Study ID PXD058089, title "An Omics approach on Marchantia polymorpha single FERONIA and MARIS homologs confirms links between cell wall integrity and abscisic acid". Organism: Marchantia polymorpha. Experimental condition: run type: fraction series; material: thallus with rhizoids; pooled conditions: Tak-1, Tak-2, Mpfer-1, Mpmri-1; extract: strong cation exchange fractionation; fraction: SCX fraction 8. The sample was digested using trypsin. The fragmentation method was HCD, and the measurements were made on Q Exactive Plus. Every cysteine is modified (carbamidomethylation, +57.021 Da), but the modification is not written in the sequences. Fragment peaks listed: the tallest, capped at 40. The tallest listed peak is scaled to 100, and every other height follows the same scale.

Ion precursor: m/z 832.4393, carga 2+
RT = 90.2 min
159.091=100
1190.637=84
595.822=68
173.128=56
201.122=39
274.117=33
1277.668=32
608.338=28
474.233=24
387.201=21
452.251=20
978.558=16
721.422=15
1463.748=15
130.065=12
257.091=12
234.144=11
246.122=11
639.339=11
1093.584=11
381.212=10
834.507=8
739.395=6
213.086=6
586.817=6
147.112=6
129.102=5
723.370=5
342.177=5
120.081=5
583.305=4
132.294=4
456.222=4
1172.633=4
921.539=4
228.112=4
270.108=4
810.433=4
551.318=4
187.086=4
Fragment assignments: 120.081: immonium F, 129.102: y1-H2O, 147.112: y1, 159.091: immonium W, 173.128: a2, 201.122: b2, 213.086: int(PD), 234.144: y2, 246.122: int(WS-CO), 270.108: int(PDG), 274.117: int(WS), 381.212: y3, 387.201: b3, 452.251: y4, 456.222: b4-H2O, 474.233: b4, 551.318: y5, 583.305: int(PDGSLL), 586.817: y12-H2O++, 595.822: y12++, 608.338: y6, 639.339: y13++, 721.422: y7, 723.370: y14-H2O++, 834.507: y8, 921.539: y9, 978.558: y10, 1093.584: y11, 1172.633: y12-H2O, 1190.637: y12, 1277.668: y13, 1463.748: y14
Candidates:
- TVWSPDGSLLGVAFSK [firm, 99%]
Modifications: none; Bonds covered: 14 of 15; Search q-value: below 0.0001; Taxon: Marchantia polymorpha